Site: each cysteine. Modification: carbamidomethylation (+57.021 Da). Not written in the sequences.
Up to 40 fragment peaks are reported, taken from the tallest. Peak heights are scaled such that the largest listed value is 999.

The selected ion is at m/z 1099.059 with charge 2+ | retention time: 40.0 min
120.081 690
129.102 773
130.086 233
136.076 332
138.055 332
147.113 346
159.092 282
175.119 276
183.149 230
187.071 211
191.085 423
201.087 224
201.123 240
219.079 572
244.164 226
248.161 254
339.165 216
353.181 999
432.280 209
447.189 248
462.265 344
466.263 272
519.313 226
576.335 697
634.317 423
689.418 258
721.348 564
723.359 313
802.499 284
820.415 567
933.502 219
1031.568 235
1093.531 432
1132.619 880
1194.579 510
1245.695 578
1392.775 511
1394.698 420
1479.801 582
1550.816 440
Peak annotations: 147.113 -> y1 +K; 248.161 -> y2 +T; 432.280 -> y4 +AL; 519.313 -> y5 +S; 576.335 -> y6 +G; 689.418 -> y7 +L; 802.499 -> y8 +L; 1031.568 -> y10 +ND; 1132.619 -> y11 +T; 1245.695 -> y12 +I; 1392.775 -> y13 +F; 1479.801 -> y14 +S; 219.079 -> b2 +SM; 447.189 -> b4 +LD; 129.102 -> y1-18; 130.086 -> y1-17; 191.085 -> a2; 187.071 -> DA internal; 201.087 -> AE internal; 120.081 -> immonium F
Peptide: SMLDAEASFITNDLLGSALTK (0.99)
Modifications: none | Formula: C95H157N23O34S | Matched intensity: 52% | Bonds covered: 14 of 20 | Neutral mass: 2196.103 Da | Order not fixed by the main ion series: S1-M2, L3-D4, A5-A7, N12-D13, A18-L19

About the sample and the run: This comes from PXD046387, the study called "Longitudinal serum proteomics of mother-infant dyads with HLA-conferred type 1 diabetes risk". This sample is of Homo sapiens origin. The sample: material: cord blood serum; clinical group: HLA-conferred type 1 diabetes risk; time: birth. Proteolytic enzyme: trypsin. Acquired on Q Exactive HF with HCD.